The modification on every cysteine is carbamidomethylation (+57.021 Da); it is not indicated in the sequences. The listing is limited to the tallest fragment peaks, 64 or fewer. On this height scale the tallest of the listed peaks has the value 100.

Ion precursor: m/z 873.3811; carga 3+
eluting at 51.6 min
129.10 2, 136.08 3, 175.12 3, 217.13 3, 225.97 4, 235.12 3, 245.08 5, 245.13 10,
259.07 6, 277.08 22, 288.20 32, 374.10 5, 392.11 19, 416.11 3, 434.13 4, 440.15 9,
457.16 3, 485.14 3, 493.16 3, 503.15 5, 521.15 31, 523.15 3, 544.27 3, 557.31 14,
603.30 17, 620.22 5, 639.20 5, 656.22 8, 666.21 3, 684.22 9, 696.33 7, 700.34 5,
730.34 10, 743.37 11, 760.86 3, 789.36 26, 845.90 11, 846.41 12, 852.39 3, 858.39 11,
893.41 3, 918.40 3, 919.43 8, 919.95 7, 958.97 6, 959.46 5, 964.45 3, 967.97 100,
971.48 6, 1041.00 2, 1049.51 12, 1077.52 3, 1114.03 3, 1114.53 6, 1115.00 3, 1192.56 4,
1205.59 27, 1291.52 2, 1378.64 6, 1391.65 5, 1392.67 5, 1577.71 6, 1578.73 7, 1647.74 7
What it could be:
- DEM[Oxidation]EYPFIGEGEPHIDGEPGDLR (confidence 0.99)
PTMs: oxidation on M3
Calculated monoisotopic mass: 2617.1279 Da
Precursor mass error: -2.4 ppm
Intensity explained: 85%
Bond coverage: 16 of 22
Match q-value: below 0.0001
Order taken from the database: D1-E2, G11-E12, P13-H14, G17-E18, P19-D21
Interpreted peaks:
immonium Y	136.08
y1+	175.12
int(PF-CO)	217.13
int(PH)	235.12
b2+	245.08
int(PF)	245.13
int(EM[Oxidation]-H2O)	259.07
int(EM[Oxidation])	277.08
y2+	288.20
b3-H2O+	374.10
b3+	392.11
int(M[Oxidation]EY)	440.15
b4-CH4SO+	457.16
a4+	493.16
b4-H2O+	503.15
b4+	521.15
int(PFIGE)	544.27
y5+	557.31
y11++	603.30
b5-CH4SO+	620.22
a5+	656.22
b5-H2O+	666.21
b5+	684.22
y13++	696.33
y7+	743.37
y14++	760.86
y15++	789.36
y16++	845.90
y16++ 13C	846.41
y8+	858.39
y17++	919.43
y18-H2O++	958.97
y18-NH3++	959.46
y18++	967.97
y9+	971.48
y19-NH3++	1041.00
y19++	1049.51
y20++	1114.03
y20++ 13C	1114.53
y11+	1205.59
y13+	1391.65
y15+	1577.71
y15+ 13C	1578.73

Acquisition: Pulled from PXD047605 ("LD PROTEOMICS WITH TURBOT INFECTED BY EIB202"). Sample from Scophthalmus maximus. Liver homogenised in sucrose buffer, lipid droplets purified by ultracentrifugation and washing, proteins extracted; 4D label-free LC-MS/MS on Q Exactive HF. Experimental condition: material: liver lipid droplets; time: 48 hours post-injection; treatment: PBS injection (control). The proteins underwent trypsin digestion. Instrument: Q Exactive HF (fragmentation by HCD).